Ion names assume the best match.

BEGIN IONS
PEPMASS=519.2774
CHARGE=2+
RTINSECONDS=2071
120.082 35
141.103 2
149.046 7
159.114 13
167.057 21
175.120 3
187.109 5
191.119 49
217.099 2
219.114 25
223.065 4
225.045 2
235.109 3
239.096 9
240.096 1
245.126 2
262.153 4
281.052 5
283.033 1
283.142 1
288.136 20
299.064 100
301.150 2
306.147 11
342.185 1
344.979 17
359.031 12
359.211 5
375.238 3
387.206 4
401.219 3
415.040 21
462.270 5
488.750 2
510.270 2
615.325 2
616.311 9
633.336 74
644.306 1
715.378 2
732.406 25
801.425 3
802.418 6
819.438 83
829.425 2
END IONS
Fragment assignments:
819.44: y8
633.34: y6
191.12: a2
120.08: immonium F
732.41: y7
219.11: b2
288.14: b3-18
159.11: internal SV-28
306.15: b3
616.31: y6-17
802.42: y8-17
462.27: y4
187.11: internal SV
387.21: b4-18
262.15: y2
801.43: y8-18
375.24: y3
175.12: y1
401.22: y8-18^2
235.11: internal FS
715.38: y7-17
615.33: y6-18
217.10: internal FS-18
245.13: y2-17
510.27: parent-18^2
Candidate: AFSVNGSLSR
Match probability: 99%
Mods: none
Calculated mass: 1036.5302 Da
Mass error: +9.7 ppm
Matched intensity: 64%
Taxon: Homo sapiens

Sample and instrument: Species of origin: Homo sapiens. The protease here was trypsin. The fragments were produced by HCD.